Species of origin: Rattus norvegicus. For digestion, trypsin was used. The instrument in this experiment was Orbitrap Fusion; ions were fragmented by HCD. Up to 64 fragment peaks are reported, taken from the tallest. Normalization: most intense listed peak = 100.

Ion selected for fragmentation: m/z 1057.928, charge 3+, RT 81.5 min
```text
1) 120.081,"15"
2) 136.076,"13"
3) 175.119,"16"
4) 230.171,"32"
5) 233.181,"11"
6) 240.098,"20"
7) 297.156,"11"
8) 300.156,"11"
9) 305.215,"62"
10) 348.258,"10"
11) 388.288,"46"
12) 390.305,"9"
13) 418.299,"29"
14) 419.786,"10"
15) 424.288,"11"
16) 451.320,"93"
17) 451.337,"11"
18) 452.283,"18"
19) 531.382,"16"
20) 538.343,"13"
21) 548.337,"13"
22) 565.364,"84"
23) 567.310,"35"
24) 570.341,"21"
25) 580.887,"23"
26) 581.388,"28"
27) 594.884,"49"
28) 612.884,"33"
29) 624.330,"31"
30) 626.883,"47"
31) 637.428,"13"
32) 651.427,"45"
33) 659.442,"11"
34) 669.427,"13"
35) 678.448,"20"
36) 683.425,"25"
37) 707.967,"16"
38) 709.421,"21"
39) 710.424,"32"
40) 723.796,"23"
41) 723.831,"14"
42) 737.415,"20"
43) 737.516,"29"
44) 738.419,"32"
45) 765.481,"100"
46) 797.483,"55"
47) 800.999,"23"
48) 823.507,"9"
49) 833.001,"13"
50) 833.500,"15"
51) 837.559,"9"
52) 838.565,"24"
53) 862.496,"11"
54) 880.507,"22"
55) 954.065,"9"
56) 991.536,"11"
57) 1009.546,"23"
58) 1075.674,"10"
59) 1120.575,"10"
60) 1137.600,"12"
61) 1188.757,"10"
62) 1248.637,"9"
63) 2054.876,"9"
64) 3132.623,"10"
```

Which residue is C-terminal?
It is lysine (K).

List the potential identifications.
[TMTpro]-K[TMTpro]TPM[Oxidation]GIILDALEQQEDSINK[TMTpro]
Reliability: confident, 99%

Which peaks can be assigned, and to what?
- internal LDA, 300.156
- intact tag, 305.215
- b2++, 419.786
- y1, 451.320
- y2-NH3, 548.337
- y2, 565.364
- b5++, 570.341
- y8-H2O++, 624.330
- b6++, 626.883
- y3, 678.448
- b7++, 683.425
- b1, 737.516
- y4, 765.481
- b9++, 797.483
- b10++, 833.001
- b10++ M+1, 833.500
- b2, 838.565
- y5-H2O, 862.496
- y5, 880.507
- b12++, 954.065
- y6-H2O, 991.536
- y6, 1009.546
- b5-CH4SO, 1075.674
- y7-NH3, 1120.575
- y7, 1137.600
- b6-CH4SO, 1188.757
- y8-NH3, 1248.637